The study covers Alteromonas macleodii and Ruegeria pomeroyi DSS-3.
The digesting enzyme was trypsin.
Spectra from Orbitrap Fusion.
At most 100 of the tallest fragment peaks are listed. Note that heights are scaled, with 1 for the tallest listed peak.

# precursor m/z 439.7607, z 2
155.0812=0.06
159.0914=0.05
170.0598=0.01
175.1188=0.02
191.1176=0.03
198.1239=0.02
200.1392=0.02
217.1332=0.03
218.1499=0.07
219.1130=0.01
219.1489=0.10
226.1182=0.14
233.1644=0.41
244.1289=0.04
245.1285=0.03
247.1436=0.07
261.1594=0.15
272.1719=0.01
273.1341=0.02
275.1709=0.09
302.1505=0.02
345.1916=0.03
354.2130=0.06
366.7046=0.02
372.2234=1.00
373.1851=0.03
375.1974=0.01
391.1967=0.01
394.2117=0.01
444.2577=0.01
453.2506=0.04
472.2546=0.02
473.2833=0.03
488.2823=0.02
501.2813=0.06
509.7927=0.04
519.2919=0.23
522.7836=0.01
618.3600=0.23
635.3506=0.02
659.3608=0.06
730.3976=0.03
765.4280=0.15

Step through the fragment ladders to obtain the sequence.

Precursor at m/z 439.7607 and 2+, hence neutral mass 877.507 Da.

Take water plus a proton (19.018) as the start and read the y series from the C-terminus:
y2 218.1499: +199.1321 = a mass that would fit A + K
y3 275.1709: +57.0210 = G
y4 372.2234: +97.0525 = P
y5 519.2919: +147.0685 = F
y6 618.3600: +99.0681 = V
y7 765.4280: +147.0680 = F
How far from the last y ion to MH+? 113.09 = L/I

Result: LFVFPG(199.1321 Da), incomplete where a mass is shown. Each L may be isoleucine.

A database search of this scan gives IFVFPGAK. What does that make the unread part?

The gap of 199.1321 is AK, calculated 199.132.
The peptide's calculated mass is 877.506 Da.

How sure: very high
Peaks accounted for: internal-PG (155.08); y2-H2O (200.14); internal-FP-CO (217.13); y2 (218.15); internal-FV-CO (219.15); internal-PGA (226.12); a2 (233.16); internal-FP (245.13); internal-FV (247.14); b2 (261.16); y3 (275.17); internal-FPG (302.15); y4-H2O (354.21); y4 (372.22); internal-FPGA (373.19); internal-FVF (394.21); y5 (519.29); y6 (618.36); y7 (765.43)